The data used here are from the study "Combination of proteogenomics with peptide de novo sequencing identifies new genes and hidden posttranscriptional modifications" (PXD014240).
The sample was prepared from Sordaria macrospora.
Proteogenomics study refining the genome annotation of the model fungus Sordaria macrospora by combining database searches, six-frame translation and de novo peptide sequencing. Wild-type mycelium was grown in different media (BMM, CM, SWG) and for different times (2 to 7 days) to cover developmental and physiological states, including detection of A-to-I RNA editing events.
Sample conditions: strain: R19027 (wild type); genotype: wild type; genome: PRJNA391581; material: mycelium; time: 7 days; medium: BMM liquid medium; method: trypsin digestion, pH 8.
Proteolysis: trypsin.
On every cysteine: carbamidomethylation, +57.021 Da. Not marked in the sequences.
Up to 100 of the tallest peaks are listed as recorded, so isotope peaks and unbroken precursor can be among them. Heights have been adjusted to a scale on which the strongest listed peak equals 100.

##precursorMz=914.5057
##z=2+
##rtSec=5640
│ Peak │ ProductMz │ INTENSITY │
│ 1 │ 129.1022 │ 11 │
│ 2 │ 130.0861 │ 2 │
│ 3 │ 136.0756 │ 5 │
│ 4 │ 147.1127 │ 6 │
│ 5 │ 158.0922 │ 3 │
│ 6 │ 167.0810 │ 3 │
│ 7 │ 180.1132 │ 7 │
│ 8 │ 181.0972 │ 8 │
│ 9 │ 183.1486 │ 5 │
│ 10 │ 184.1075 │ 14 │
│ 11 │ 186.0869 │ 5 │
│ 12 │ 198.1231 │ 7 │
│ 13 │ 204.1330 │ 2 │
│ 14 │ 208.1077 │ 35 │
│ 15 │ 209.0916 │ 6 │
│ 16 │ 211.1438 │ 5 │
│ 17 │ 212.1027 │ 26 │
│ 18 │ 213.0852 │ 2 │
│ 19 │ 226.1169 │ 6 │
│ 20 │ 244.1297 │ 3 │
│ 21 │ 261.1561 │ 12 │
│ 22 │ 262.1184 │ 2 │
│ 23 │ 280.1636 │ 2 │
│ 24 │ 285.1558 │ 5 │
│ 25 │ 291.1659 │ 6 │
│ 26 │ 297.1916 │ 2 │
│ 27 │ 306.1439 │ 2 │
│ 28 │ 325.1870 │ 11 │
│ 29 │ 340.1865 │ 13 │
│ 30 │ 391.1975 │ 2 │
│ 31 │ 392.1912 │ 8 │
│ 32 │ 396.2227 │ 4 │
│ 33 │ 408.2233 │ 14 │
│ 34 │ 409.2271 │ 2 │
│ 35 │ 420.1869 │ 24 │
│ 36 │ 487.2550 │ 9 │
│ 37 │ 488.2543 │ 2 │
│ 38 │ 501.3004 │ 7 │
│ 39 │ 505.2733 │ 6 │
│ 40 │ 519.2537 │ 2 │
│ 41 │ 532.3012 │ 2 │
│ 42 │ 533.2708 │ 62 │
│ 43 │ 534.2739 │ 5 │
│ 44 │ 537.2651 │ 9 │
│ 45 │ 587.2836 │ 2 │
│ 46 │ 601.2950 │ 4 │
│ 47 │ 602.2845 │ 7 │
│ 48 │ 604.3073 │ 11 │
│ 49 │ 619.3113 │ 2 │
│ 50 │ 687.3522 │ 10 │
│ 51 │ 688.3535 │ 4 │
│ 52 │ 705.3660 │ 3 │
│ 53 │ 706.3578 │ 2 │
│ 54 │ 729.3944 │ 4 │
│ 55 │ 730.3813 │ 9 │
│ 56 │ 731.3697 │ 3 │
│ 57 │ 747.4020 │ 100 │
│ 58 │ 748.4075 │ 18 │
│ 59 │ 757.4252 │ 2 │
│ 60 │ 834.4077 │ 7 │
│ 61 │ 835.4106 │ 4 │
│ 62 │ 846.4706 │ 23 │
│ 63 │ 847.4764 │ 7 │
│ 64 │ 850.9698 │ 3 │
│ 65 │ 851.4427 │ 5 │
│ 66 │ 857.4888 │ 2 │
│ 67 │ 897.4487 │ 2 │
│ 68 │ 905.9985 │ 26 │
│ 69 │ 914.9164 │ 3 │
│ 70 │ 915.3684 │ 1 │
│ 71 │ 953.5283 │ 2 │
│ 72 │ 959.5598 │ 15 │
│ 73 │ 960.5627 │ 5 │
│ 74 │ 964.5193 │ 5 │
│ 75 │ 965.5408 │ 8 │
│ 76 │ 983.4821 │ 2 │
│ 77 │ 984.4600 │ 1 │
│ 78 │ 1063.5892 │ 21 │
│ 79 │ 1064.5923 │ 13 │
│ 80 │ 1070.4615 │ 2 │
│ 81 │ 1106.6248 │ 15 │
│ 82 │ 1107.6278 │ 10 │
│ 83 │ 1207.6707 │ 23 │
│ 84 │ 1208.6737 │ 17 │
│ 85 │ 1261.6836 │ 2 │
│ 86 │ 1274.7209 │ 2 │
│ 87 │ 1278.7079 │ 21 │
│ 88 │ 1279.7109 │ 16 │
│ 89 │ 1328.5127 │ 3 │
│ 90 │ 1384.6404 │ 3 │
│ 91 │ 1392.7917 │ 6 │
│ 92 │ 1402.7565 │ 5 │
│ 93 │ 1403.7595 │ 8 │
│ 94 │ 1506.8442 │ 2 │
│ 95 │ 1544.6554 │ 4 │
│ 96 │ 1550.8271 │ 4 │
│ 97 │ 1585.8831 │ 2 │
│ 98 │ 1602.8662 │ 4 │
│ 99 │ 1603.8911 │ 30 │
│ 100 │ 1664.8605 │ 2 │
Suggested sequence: QPPNLATFIVPLEFNK, high, 99%
Elemental formula: C87H134N20O23
Bonds covered: 11 of 15
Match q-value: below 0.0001
Source protein: Large ribosomal subunit protein uL23m (SMACR_00893, A0A8S8ZQH1)
Position in protein: 40-55
Species: Sordaria macrospora
Measured neutral mass: 1826.997 Da
Order taken from the database: Q1-P2, P3-L5, P11-L12
Fragment assignments: y6 = 747.4020, b5-17 = 533.2708, b2-18 = 208.1077, int(PN) = 212.1027, b4-17 = 420.1869, y7 = 846.4706, y10 = 1207.6707, b10-18 = 1063.5892, y11 = 1278.7079, y6 M+1 = 748.4075, y10 M+1 = 1208.6737, y11 M+1 = 1279.7109, y9 = 1106.6248, y8 = 959.5598, y3 = 408.2233, int(PN-28) = 184.1075, b10-18 M+1 = 1064.5923, int(PLE) = 340.1865, y2 = 261.1561, y1-18 = 129.1022, b6-17 = 604.3073, int(PNL) = 325.1870, y9 M+1 = 1107.6278, y4 = 537.2651, y6-17 = 730.3813, int(PLEF) = 487.2550, b13-17 = 1403.7595, y7 M+1 = 847.4764, a2 = 198.1231, y1 = 147.1127, b2 = 226.1169, b2-17 = 209.0916, y8 M+1 = 960.5627, b9-18 = 964.5193, b5-17 M+1 = 534.2739, b8-18 = 851.4427, int(PL) = 211.1438, int(PL-28) = 183.1486, b14-17 = 1550.8271, int(PLEFN) = 601.2950, y6-18 = 729.3944, int(PNLA) = 396.2227, y2-17 = 244.1297, y1-17 = 130.0861, b15-17 = 1664.8605, y11-17 = 1261.6836, int(PLEF) M+1 = 488.2543, y4-18 = 519.2537, b12-17 = 1274.7209, y3-17 = 391.1975, b3-17 = 306.1439, y3 M+1 = 409.2271, int(FN) = 262.1184